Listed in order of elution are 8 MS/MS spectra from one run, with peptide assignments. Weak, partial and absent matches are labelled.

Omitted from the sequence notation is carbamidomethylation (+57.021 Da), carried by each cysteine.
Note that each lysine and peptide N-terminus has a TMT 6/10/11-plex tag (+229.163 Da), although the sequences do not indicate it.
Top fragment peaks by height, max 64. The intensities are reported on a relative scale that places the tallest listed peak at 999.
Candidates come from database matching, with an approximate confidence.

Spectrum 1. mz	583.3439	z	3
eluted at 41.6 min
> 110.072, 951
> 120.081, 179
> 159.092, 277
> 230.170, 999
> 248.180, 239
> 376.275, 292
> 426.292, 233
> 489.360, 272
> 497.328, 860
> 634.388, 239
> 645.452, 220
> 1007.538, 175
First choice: PVAHPGWEGVLK
Chance of being right: 0.99
Modified residues: only the fixed ones
Precursor mass error: -5.0 ppm
Share of listed intensity explained: 88%
Measured neutral mass: 1747.010 Da
Marked peaks: 230.170: tag ion; 110.072: immonium H; 497.328: b3; 376.275: y1; 159.092: immonium W; 489.360: y2; 634.388: b4; 426.292: b2; 645.452: y4

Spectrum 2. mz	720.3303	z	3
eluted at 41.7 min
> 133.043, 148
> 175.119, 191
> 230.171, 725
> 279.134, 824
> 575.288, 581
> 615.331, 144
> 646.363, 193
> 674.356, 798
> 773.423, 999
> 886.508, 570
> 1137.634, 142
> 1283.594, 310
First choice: ESEVVLCGGSESMSQAPY
Chance of being right: 0.90
Modified residues: only the fixed ones
Precursor mass error: -3.3 ppm
Share of listed intensity explained: 86%
Measured neutral mass: 2157.969 Da
Termini: one end was not made by the enzyme
Marked peaks: 773.423: b5; 279.134: y2; 674.356: b4; 230.171: tag ion; 575.288: b3; 886.508: b6; 646.363: a4; 133.043: immonium C(cam)

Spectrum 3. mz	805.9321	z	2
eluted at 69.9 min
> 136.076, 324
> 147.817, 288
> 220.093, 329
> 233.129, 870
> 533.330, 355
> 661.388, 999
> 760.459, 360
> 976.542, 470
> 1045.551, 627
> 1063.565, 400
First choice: FGVQVTDSPYVVA
Chance of being right: 0.90
Modified residues: only the fixed ones
Precursor mass error: -3.6 ppm
Share of listed intensity explained: 70%
Measured neutral mass: 1609.850 Da
Termini: one end was not made by the enzyme
Marked peaks: 661.388: b4; 1045.551: b8-H2O; 976.542: b7; 1063.565: b8; 760.459: b5; 533.330: b3; 136.076: immonium Y

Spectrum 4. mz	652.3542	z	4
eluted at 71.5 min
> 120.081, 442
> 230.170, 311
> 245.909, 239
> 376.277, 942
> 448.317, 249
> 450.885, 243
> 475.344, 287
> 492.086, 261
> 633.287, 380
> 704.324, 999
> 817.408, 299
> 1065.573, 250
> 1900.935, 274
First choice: GGCEAIVDTGTSLITGPAAEVK as its M+2 isotope
Chance of being right: 0.60
Measured neutral mass: 2605.388 Da (M+2 peak)
Marked peaks: 704.324: b5; 376.277: y1; 633.287: b4; 230.170: tag ion; 817.408: b6; 475.344: y2

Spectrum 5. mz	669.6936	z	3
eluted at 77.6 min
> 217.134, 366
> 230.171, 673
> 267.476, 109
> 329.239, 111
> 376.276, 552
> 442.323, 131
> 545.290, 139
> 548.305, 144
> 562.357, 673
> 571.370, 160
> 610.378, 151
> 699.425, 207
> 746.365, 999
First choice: NNSSNPFVQDLWK
Chance of being right: 0.85
Modified residues: only the fixed ones
Precursor mass error: -1.9 ppm
Share of listed intensity explained: 69%
Measured neutral mass: 2006.059 Da
Termini: one end was not made by the enzyme
Marked peaks: 746.365: b5; 230.171: tag ion; 562.357: y2; 376.276: y1; 545.290: b3

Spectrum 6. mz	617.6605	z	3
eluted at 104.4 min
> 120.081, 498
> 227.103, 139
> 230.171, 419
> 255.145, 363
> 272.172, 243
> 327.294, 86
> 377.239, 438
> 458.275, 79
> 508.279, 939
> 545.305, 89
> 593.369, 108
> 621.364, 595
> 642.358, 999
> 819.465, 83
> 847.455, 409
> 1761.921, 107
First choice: FMIPEVFDPSSVPR as its M+1 isotope
Chance of being right: 0.99
Modified residues: only the fixed ones
Share of listed intensity explained: 97%
Measured neutral mass: 1849.960 Da (M+1 peak)
Marked peaks: 642.358: y6; 508.279: b2; 621.364: b3; 120.081: immonium F; 377.239: b1; 230.171: tag ion; 847.455: b5; 255.145: y2-NH3; 272.172: y2; 227.103: int PE; 593.369: a3; 545.305: y5; 819.465: a5; 458.275: y4

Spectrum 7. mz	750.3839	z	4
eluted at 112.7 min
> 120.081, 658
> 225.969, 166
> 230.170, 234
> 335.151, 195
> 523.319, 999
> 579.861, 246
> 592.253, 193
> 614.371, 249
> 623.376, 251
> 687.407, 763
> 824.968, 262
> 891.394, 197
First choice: KLETDLSQFQTEVEEAVQECR as its M+1 isotope
Chance of being right: 0.90
Modified residues: only the fixed ones
Share of listed intensity explained: 96%
Measured neutral mass: 2997.506 Da (M+1 peak)
Marked peaks: 523.319: b5^2+; 687.407: b8^2+; 120.081: immonium F; 824.968: b10^2+; 623.376: b7^2+; 614.371: b7-H2O^2+; 579.861: b6^2+; 230.170: tag ion; 891.394: y7; 335.151: y2; 592.253: y4

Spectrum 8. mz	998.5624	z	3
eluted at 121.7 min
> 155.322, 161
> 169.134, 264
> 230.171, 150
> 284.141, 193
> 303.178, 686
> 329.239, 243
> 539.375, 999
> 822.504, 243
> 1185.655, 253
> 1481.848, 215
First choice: VPIPWVSGTSASTPVVGGILSLINDQR as its M+1 isotope
Chance of being right: 0.60
Measured neutral mass: 2992.665 Da (M+1 peak)
Marked peaks: 539.375: b3; 303.178: y2; 1185.655: y11; 329.239: b1; 822.504: b5; 284.141: int PW; 230.171: tag ion

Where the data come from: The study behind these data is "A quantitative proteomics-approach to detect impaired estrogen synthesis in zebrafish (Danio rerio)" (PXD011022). organism=Danio rerio. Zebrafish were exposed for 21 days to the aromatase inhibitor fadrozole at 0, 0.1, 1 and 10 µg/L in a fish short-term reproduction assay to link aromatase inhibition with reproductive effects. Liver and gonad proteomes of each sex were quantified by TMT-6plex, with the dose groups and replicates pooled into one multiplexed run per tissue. Recorded for this sample: material: liver; time: 21 days exposure. Digestion protease: trypsin. The instrument in this experiment was Q Exactive.